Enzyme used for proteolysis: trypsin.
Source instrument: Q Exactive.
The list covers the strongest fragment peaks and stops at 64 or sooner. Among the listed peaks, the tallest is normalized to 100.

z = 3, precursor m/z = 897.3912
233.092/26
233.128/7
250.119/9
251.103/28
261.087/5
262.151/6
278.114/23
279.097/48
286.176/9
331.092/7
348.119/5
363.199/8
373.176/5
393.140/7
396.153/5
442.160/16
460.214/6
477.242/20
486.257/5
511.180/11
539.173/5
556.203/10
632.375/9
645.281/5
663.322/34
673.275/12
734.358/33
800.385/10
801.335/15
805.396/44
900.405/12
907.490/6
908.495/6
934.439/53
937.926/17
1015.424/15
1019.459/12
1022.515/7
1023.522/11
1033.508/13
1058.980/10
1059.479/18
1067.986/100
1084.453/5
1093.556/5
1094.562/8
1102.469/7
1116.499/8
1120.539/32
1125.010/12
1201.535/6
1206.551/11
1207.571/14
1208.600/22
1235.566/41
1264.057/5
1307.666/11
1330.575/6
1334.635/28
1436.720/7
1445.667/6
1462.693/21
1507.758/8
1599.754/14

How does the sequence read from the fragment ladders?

The precursor has m/z 897.3912 and charge 3+, which gives a neutral mass of 2689.152 Da.

The y-ion series, read from the C-terminus, with a start of 19.018 (water plus a proton):
y2 262.151: +243.133 = possibly D + K, or R + S (order not shown)
y3 363.199: +101.048 = T
y4 477.242: +114.043 = N
y5 663.322: +186.080 = W
y6 734.358: +71.036 = A
y7 805.396: +71.038 = A
y8 934.439: +129.043 = E
y9 1033.508: +99.069 = V
y10 1120.539: +87.031 = S
y11 1235.566: +115.027 = D
y12 1334.635: +99.069 = V
y13 1462.693: +128.058 = Q
y14 1599.754: +137.061 = H
Delta mass, final y ion to intact peptide (MH+): 1090.41 = an open gap

b series from the N-terminal end, starting value H+ (1.007):
b2 279.097: +278.090 = possibly D + Y, or F + M, or M + M(+15.99) (order not shown)
b3 442.160: +163.063 = Y
b4 556.203: +114.043 = N

b 556.203 plus y 1599.754 differs from the neutral mass plus two protons by 535.21 = an open gap

Putting the steps together: [278.090]YN[535.21]HQVDSVEAAWNT[243.133]. This is not a full sequence.

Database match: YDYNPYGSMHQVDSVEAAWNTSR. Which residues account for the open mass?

278.090 = YD (calculated 278.090)
535.21 = PYGSM (calculated 535.210)
243.133 = SR (calculated 243.133)
Calculated mass 2689.150 Da; observed 2689.152 Da.

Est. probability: 99%
Peak annotations: y19^2+ 1067.99, y8 934.44, b2 279.10, y7 805.40, y11 1235.57, y5 663.32, y6 734.36, y10 1120.54, y12 1334.64, a2 251.10, int. YN 278.11, y13 1462.69, y4 477.24, y19-NH3^2+ 1059.48, y17^2+ 937.93, b3 442.16, y14 1599.75, y9 1033.51, y20^2+ 1125.01, int. PYGSMH 673.28, y16-H2O^2+ 900.41, y18^2+ 1019.46, b4 556.20, y19-H2O^2+ 1058.98, y14^2+ 800.39, int. YN-CO 250.12, y3 363.20, y20-NH3^2+ 1116.50, int. DYN 393.14, y4-NH3 460.21, y13-NH3 1445.67, y2 262.15, b2-H2O 261.09, y22^2+ 1264.06, b4-NH3 539.17
Likely co-fragmented peptide: TAIAEVNADTSSPFQLK, 2+, precursor 896.46. Ions: b3 286.18, b5 486.26, y5 632.38, y8 907.49, y9 1022.52, y10 1093.56